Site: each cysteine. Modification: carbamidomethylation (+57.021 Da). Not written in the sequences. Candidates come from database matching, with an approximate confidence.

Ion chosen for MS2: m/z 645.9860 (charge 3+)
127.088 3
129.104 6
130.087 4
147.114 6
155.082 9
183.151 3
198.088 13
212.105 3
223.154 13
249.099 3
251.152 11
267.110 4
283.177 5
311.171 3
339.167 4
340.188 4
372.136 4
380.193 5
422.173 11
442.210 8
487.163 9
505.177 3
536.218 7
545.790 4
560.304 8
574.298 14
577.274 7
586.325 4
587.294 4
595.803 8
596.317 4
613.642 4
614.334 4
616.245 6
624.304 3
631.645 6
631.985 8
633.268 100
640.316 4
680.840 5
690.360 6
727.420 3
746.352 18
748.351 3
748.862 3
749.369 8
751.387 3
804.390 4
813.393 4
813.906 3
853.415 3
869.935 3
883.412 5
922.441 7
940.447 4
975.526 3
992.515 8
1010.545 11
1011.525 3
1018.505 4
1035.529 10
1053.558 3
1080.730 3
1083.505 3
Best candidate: (carb)-GPLEHLYSLHIPNCDK
Confidence: 85%
Alternative assignments: anything else (15%)
PTMs: carbamylation on the N-terminus
Chemical formula: C85H130N24O26S
Error: +2.7 ppm
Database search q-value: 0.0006
Species: Homo sapiens
Measured neutral mass: 1934.936 Da
Residues whose order the peaks leave open: G1-P2, E4-H5, C14-D15
Peak annotations: 129.104 [y1-H2O], 130.087 [y1-NH3], 147.114 [y1], 198.088 [b2], 212.105 [PN internal], 223.154 [HL-CO internal], 249.099 [EH-H2O internal], 251.152 [HL internal], 267.110 [EH internal], 283.177 [a3], 311.171 [b3], 340.188 [PLE internal], 372.136 [PNC internal], 380.193 [LEH internal], 422.173 [y3], 442.210 [y7^2], 487.163 [PNCD internal], 536.218 [y4], 577.274 [b5], 595.803 [b10^2], 616.245 [y5-NH3], 633.268 [y5], 640.316 [precursor-NH3^3], 690.360 [b6], 746.352 [y6], 804.390 [y13-H2O^2], 813.393 [y13^2], 853.415 [b7], 869.935 [y14^2], 883.412 [y7], 922.441 [b8-H2O], 940.447 [b8], 1035.529 [b9-H2O]

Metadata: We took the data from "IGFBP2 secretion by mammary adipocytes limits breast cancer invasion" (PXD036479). Material from Homo sapiens was analysed. Conditions of this sample: material: conditioned medium; extract: GFP-trap immunoprecipitation after DTBP cross-linking. Digestion of the proteins employed trypsin. Acquired on Q Exactive HF with HCD.